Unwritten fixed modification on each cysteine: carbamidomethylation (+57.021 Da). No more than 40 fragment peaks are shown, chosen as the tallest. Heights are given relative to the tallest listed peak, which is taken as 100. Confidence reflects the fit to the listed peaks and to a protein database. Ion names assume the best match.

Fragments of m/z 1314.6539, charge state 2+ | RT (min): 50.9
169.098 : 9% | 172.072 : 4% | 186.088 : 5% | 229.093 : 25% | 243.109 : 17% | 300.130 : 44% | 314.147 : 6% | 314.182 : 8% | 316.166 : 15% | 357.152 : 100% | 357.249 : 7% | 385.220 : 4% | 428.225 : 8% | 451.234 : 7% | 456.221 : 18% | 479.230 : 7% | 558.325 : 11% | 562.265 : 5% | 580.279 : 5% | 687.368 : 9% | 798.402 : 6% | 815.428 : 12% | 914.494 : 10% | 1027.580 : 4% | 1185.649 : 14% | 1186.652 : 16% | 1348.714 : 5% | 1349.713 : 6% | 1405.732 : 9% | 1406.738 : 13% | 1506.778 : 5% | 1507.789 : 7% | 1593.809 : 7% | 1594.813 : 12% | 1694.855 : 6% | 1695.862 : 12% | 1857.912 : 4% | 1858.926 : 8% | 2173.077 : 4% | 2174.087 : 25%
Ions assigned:
ion	m/z
b5	357.152
b4	300.130
b3	229.093
b6	456.221
int. GGAG	243.109
y12 isotope	1186.652
int. PAF	316.166
y12	1185.649
y14 isotope	1406.738
y8	815.428
y16 isotope	1594.813
y6	558.325
y9	914.494
int. PA	169.098
y14	1405.732
y7	687.368
a6	428.225
y18 isotope	1858.926
y3	357.249
y15 isotope	1507.789
int. PAFY	479.230
y16	1593.809
y13 isotope	1349.713
y8-NH3	798.402
y17	1694.855
y15	1506.778
int. PAFYT	580.279
y13	1348.714
int. GGA	186.088
b2	172.072
y21	2173.077
y10	1027.580
y18	1857.912
Proposed peptide: [+43.0058]-AGGAGVPAFYTSTGYGTLVQEGGSPIK (90%)
Chemical formula: C117H178N30O39
Calculated mass: 2627.2867 Da
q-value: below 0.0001
Protein match: Succinyl-CoA:3-ketoacid coenzyme A transferase 1, mitochondrial (Oxct1, Q9D0K2)
Residues: 147-173
Protein's organism: Mus musculus
Residues whose order the peaks leave open: A1-G2, P7-F9, G16-T17, G22-S24, P25-K27

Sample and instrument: The material is from Mus musculus. Sample conditions: strain: NIH3T3; material: cell lysate; extract: biotinylated 20(S)-hydroxycholesterol probe pulldown. Protease used: trypsin. Precursors were fragmented using HCD.